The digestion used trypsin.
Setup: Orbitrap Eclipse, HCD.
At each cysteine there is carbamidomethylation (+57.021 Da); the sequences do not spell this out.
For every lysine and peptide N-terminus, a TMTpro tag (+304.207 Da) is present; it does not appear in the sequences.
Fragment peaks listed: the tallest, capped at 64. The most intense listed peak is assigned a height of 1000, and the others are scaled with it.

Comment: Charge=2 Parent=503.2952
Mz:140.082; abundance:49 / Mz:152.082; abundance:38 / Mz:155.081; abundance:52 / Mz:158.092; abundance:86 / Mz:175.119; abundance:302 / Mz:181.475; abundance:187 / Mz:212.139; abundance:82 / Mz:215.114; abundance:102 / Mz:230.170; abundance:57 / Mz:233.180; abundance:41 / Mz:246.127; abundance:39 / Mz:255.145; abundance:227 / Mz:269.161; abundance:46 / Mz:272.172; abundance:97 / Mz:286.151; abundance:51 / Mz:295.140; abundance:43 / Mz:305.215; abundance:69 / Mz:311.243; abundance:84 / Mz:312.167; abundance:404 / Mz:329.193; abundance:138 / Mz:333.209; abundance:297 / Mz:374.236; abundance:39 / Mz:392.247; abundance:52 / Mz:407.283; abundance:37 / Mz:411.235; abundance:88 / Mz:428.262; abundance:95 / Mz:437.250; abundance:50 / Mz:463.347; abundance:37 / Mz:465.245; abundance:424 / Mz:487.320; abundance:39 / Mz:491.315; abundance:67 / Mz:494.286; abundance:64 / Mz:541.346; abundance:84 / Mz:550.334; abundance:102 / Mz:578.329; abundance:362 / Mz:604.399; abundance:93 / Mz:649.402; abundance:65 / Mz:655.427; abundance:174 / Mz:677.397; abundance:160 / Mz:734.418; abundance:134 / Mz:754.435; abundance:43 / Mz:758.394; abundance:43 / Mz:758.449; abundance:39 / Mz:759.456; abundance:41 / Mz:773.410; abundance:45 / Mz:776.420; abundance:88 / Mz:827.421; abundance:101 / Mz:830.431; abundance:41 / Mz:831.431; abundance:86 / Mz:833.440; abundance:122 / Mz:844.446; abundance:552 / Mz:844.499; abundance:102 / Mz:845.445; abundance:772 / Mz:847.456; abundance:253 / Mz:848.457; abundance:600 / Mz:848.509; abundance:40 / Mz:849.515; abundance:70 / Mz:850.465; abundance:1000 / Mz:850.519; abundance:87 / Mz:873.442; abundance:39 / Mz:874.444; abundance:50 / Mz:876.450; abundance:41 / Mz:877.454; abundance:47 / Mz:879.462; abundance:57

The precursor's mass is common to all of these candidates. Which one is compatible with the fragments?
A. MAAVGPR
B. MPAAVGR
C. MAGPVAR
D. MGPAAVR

A fits best. Compare the matched b and y ions: 7 for A, 1 for B, 1 for C and 1 for D.

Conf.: fairly high
Assigned peaks: y1-NH3+ = 158.09, y1+ = 175.12, y2-NH3+ = 255.15, y2+ = 272.17, tag ion = 305.22, y3-NH3+ = 312.17, y3+ = 329.19, y4-NH3+ = 411.24, y4+ = 428.26, parent-H2O++ = 494.29, a3+ = 550.33, b3+ = 578.33, a4+ = 649.40, b4+ = 677.40, b5+ = 734.42